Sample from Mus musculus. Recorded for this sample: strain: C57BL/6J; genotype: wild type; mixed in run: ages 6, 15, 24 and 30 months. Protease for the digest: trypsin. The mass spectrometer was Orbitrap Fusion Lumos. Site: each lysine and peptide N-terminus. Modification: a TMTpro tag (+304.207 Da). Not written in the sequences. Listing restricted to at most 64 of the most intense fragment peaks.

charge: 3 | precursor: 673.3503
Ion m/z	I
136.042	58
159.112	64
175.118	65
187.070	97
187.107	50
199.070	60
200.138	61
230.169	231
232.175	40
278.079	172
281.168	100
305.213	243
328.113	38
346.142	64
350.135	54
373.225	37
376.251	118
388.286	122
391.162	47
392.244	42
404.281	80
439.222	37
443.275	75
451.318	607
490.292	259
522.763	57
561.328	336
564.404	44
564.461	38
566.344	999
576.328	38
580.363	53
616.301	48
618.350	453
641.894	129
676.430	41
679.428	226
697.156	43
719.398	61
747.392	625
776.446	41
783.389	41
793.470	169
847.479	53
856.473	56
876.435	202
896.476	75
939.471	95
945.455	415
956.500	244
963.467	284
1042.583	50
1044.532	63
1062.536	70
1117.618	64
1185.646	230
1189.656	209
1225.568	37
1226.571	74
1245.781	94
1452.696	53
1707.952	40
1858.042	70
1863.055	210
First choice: ANAGEESVM(diox)NLDK - 90%
PTMs: dioxidation on M9 | Formula: C71[13C]14H142N18[15N]4O31S | Precursor error: +0.4 ppm | Explained intensity: 68% | Bonds covered: 12 of 12 | Protein match: Succinate dehydrogenase [ubiquinone] flavoprotein subunit, mitochondrial (Sdha, Q8K2B3) | Position in protein: 486-498 | Protein's organism: Mus musculus | Precursor neutral mass: 2017.029 Da
What each peak is: int. SV-CO 159.112, int. GE 187.070, int. SV 187.107, int. M(diox)N 278.079, intact tag 305.213, int. SVM(diox) 350.135, b1 376.251, int. M(diox)NL 391.162, y1 451.318, b2 490.292, b3 561.328, y2 566.344, b4 618.350, y3 679.428, a5 719.398, b5 747.392, y4-NH3 776.446, y4 793.470, b6 876.435, y5-NH3 939.471, b7-H2O 945.455, y5 956.500, b7 963.467, b8-H2O 1044.532, b8 1062.536, b9 1225.568, b11 1452.696